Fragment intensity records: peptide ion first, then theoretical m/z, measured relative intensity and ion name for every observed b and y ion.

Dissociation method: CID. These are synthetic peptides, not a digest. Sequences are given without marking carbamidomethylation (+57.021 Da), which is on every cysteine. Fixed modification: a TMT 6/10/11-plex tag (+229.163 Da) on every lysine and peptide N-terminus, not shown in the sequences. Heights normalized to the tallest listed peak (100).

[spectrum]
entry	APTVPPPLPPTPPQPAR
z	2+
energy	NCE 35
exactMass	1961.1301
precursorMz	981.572
Ion m/z & rel_int & assignment \\
301.207 & 9 & b(1) \\
398.260 & 1 & b(2) \\
471.267 & 3 & y(4) \\
480.767 & 7 & y(9)++ \\
499.308 & 11 & b(3) \\
598.376 & 36 & b(4) \\
634.362 & 6 & y(12)++ \\
665.373 & 4 & y(6) \\
682.888 & 17 & y(13)++ \\
831.472 & 2 & y(16)++ \\
863.473 & 2 & y(8) \\
960.526 & 21 & y(9) \\
1002.619 & 3 & b(8) \\
1170.663 & 5 & y(11) \\
1267.716 & 9 & y(12) \\
1297.772 & 2 & b(11) \\
1364.769 & 100 & y(13) \\
1463.837 & 2 & y(14) \\
1661.937 & 15 & y(16) \\

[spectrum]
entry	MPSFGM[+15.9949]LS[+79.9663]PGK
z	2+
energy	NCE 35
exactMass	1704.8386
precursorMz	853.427
Ion m/z & rel_int & assignment \\
361.211 & 23 & b(1) \\
376.276 & 33 & y(1) \\
433.297 & 2 & y(2) \\
458.263 & 7 & b(2) \\
530.350 & 100 & y(3) \\
545.295 & 3 & b(3) \\
581.282 & 1 & y(8)++ \\
624.798 & 25 & y(9)++ \\
673.325 & 7 & y(10)++ \\
692.364 & 7 & b(4) \\
697.348 & 12 & y(4) \\
749.385 & 5 & b(5) \\
810.432 & 20 & y(5) \\
896.421 & 3 & b(6) \\
1009.505 & 3 & b(7) \\
1014.489 & 18 & y(7) \\
1161.558 & 1 & y(8) \\
1176.503 & 1 & b(8) \\
1248.590 & 11 & y(9) \\
1330.577 & 5 & b(10) \\
1345.642 & 12 & y(10) \\

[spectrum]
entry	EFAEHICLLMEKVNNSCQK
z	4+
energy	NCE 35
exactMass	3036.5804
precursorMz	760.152
Ion m/z & rel_int & assignment \\
359.213 & 3 & b(1) \\
376.276 & 14 & y(1) \\
422.214 & 74 & b(5)++ \\
433.224 & 2 & y(5)++ \\
478.756 & 20 & b(6)++ \\
479.275 & 9 & y(8)+++ \\
490.245 & 2 & y(6)++ \\
504.334 & 9 & y(2) \\
506.281 & 6 & b(2) \\
522.289 & 2 & y(9)+++ \\
539.779 & 2 & y(7)++ \\
558.771 & 37 & b(7)++ \\
565.969 & 1 & y(10)+++ \\
577.318 & 9 & b(3) \\
603.664 & 3 & y(11)+++ \\
615.313 & 53 & b(8)++ \\
641.358 & 4 & y(12)+++ \\
654.019 & 39 & b(12)+++ \\
664.365 & 16 & y(3) \\
671.855 & 49 & b(9)++ \\
687.042 & 23 & b(13)+++ \\
694.702 & 5 & y(13)+++ \\
706.361 & 48 & b(4) \\
718.408 & 35 & y(8)++ \\
725.057 & 32 & b(14)+++ \\
732.397 & 21 & y(14)+++ \\
737.375 & 27 & b(10)++ \\
751.397 & 17 & y(4) \\
763.071 & 2 & b(15)+++ \\
778.083 & 3 & y(15)+++ \\
782.930 & 26 & y(9)++ \\
792.081 & 11 & b(16)+++ \\
801.896 & 11 & b(11)++ \\
821.097 & 5 & y(16)+++ \\
843.420 & 29 & b(5) \\
844.776 & 15 & y(17)+++ \\
845.425 & 5 & b(17)+++ \\
848.450 & 84 & y(10)++ \\
865.440 & 13 & y(5) \\
888.111 & 8 & b(18)+++ \\
893.799 & 5 & y(18)+++ \\
904.992 & 71 & y(11)++ \\
956.504 & 11 & b(6) \\
961.534 & 52 & y(12)++ \\
979.483 & 16 & y(6) \\
980.525 & 12 & b(12)++ \\
1030.060 & 6 & b(13)++ \\
1041.549 & 100 & y(13)++ \\
1078.551 & 8 & y(7) \\
1087.081 & 4 & b(14)++ \\
1098.091 & 8 & y(14)++ \\
1116.535 & 1 & b(7) \\
1144.103 & 4 & b(15)++ \\
1166.621 & 1 & y(15)++ \\
1187.619 & 2 & b(16)++ \\
1229.619 & 1 & b(8) \\
1331.663 & 1 & b(18)++ \\

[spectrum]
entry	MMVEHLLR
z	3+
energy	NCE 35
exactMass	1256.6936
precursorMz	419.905
Ion m/z & rel_int & assignment \\
175.119 & 4 & y(1) \\
269.677 & 18 & y(4)++ \\
288.203 & 8 & y(2) \\
334.198 & 2 & y(5)++ \\
361.211 & 3 & b(1) \\
383.732 & 1 & y(6)++ \\
401.287 & 100 & y(3) \\
429.214 & 14 & b(5)++ \\
485.756 & 5 & b(6)++ \\
492.251 & 8 & b(2) \\
538.346 & 13 & y(4) \\
542.298 & 1 & b(7)++ \\
591.320 & 13 & b(3) \\
667.389 & 3 & y(5) \\
720.362 & 12 & b(4) \\

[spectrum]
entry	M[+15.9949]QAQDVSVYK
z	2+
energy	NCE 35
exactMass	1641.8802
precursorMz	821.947
Ion m/z & rel_int & assignment \\
376.276 & 64 & y(1) \\
377.206 & 30 & b(1) \\
505.264 & 12 & b(2) \\
539.339 & 100 & y(2) \\
569.819 & 1 & y(8)++ \\
576.301 & 16 & b(3) \\
633.848 & 2 & y(9)++ \\
638.407 & 41 & y(3) \\
704.360 & 22 & b(4) \\
725.440 & 100 & y(4) \\
824.508 & 58 & y(5) \\
918.455 & 44 & b(6) \\
939.535 & 46 & y(6) \\
1005.487 & 19 & b(7) \\
1067.593 & 32 & y(7) \\
1104.556 & 26 & b(8) \\
1138.631 & 40 & y(8) \\
1266.689 & 37 & y(9) \\
1267.619 & 46 & b(9) \\

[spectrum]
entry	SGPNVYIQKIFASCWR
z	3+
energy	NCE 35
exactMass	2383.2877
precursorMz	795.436
Ion m/z & rel_int & assignment \\
317.202 & 11 & b(1) \\
340.153 & 1 & y(5)++ \\
361.198 & 6 & y(2) \\
374.224 & 6 & b(2) \\
413.687 & 1 & y(6)++ \\
470.229 & 1 & y(7)++ \\
471.276 & 5 & b(3) \\
521.229 & 5 & y(3) \\
585.319 & 17 & b(4) \\
608.261 & 21 & y(4) \\
648.858 & 14 & y(8)++ \\
679.298 & 19 & y(5) \\
684.388 & 42 & b(5) \\
712.887 & 35 & y(9)++ \\
723.429 & 94 & b(9)++ \\
769.429 & 31 & y(10)++ \\
779.971 & 100 & b(10)++ \\
826.366 & 47 & y(6) \\
847.451 & 29 & b(6) \\
850.961 & 28 & y(11)++ \\
853.506 & 57 & b(11)++ \\
889.024 & 45 & b(12)++ \\
900.495 & 11 & y(12)++ \\
932.540 & 36 & b(13)++ \\
939.451 & 29 & y(7) \\
957.516 & 14 & y(13)++ \\
960.535 & 16 & b(7) \\
1006.043 & 41 & y(14)++ \\
1012.556 & 24 & b(14)++ \\
1034.554 & 50 & y(15)++ \\
1088.594 & 12 & b(8) \\
1105.595 & 38 & b(15)++ \\
1296.708 & 6 & y(8) \\
1424.767 & 8 & y(9) \\
1445.852 & 3 & b(9) \\
1537.851 & 4 & y(10) \\
1700.914 & 5 & y(11) \\

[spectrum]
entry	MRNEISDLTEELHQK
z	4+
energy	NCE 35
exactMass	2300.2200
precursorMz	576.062
Ion m/z & rel_int & assignment \\
252.671 & 1 & y(2)++ \\
259.160 & 2 & b(2)++ \\
316.181 & 2 & b(3)++ \\
321.200 & 22 & y(3)++ \\
376.276 & 39 & y(1) \\
377.742 & 19 & y(4)++ \\
380.702 & 8 & b(4)++ \\
437.244 & 1 & b(5)++ \\
442.264 & 5 & y(5)++ \\
447.912 & 3 & y(9)+++ \\
476.923 & 2 & y(10)+++ \\
480.760 & 2 & b(6)++ \\
504.334 & 52 & y(2) \\
506.785 & 3 & y(6)++ \\
514.617 & 2 & y(11)+++ \\
538.274 & 27 & b(7)++ \\
557.309 & 9 & y(7)++ \\
594.816 & 6 & b(8)++ \\
595.646 & 3 & y(13)+++ \\
599.972 & 23 & b(13)+++ \\
613.851 & 12 & y(8)++ \\
631.355 & 2 & b(3) \\
641.393 & 16 & y(3) \\
642.658 & 31 & b(14)+++ \\
645.340 & 9 & b(9)++ \\
647.680 & 1 & y(14)+++ \\
671.364 & 3 & y(9)++ \\
709.861 & 18 & b(10)++ \\
714.880 & 21 & y(10)++ \\
754.477 & 2 & y(4) \\
760.397 & 8 & b(4) \\
771.422 & 5 & y(11)++ \\
774.382 & 100 & b(11)++ \\
830.924 & 47 & b(12)++ \\
835.944 & 1 & y(12)++ \\
899.454 & 1 & b(13)++ \\

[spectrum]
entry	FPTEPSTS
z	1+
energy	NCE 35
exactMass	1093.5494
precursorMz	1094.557
Ion m/z & rel_int & assignment \\
377.239 & 19 & b(1) \\
391.182 & 7 & y(4) \\
474.291 & 2 & b(2) \\
520.225 & 1 & y(5) \\
575.339 & 9 & b(3) \\
704.382 & 100 & b(4) \\
718.325 & 39 & y(7) \\
801.434 & 3 & b(5) \\
888.466 & 7 & b(6) \\
989.514 & 19 & b(7) \\

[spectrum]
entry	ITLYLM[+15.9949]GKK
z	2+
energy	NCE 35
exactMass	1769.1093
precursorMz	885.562
Ion m/z & rel_int & assignment \\
343.254 & 25 & b(1) \\
376.276 & 38 & y(1) \\
444.302 & 12 & b(2) \\
557.386 & 12 & b(3) \\
697.928 & 25 & b(8)++ \\
714.438 & 12 & y(8)++ \\
720.449 & 50 & b(4) \\
733.534 & 12 & y(2) \\
790.555 & 38 & y(3) \\
833.533 & 100 & b(5) \\
937.591 & 12 & y(4) \\
980.569 & 12 & b(6) \\
1050.675 & 12 & y(5) \\
1213.738 & 12 & y(6) \\
1394.848 & 12 & b(8) \\
1427.870 & 38 & y(8) \\

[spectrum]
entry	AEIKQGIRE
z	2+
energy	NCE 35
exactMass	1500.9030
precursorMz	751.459
Ion m/z & rel_int & assignment \\
301.207 & 8 & b(1) \\
301.666 & 1 & y(5)++ \\
304.162 & 2 & y(2) \\
417.246 & 7 & y(3) \\
430.250 & 18 & b(2) \\
450.800 & 1 & b(4)++ \\
474.267 & 7 & y(4) \\
480.295 & 2 & y(6)++ \\
514.829 & 8 & b(5)++ \\
536.837 & 27 & y(7)++ \\
543.334 & 18 & b(3) \\
599.882 & 31 & b(7)++ \\
601.359 & 11 & y(8)++ \\
602.326 & 13 & y(5) \\
677.932 & 100 & b(8)++ \\
900.592 & 8 & b(4) \\
959.584 & 11 & y(6) \\
1028.651 & 7 & b(5) \\
1072.668 & 20 & y(7) \\
1085.672 & 5 & b(6) \\
1198.756 & 6 & b(7) \\
1201.710 & 12 & y(8) \\

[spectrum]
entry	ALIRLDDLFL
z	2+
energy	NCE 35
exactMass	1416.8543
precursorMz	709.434
Ion m/z & rel_int & assignment \\
279.170 & 2 & y(2) \\
301.207 & 4 & b(1) \\
414.291 & 4 & b(2) \\
446.250 & 2 & y(7)++ \\
456.297 & 52 & b(6)++ \\
513.811 & 83 & b(7)++ \\
527.375 & 7 & b(3) \\
570.353 & 25 & b(8)++ \\
622.308 & 3 & y(5) \\
643.887 & 100 & b(9)++ \\
683.477 & 3 & b(4) \\
891.493 & 2 & y(7) \\
911.588 & 2 & b(6) \\
1004.578 & 4 & y(8) \\
1026.615 & 4 & b(7) \\
1117.662 & 6 & y(9) \\
1139.699 & 7 & b(8) \\
1286.767 & 4 & b(9) \\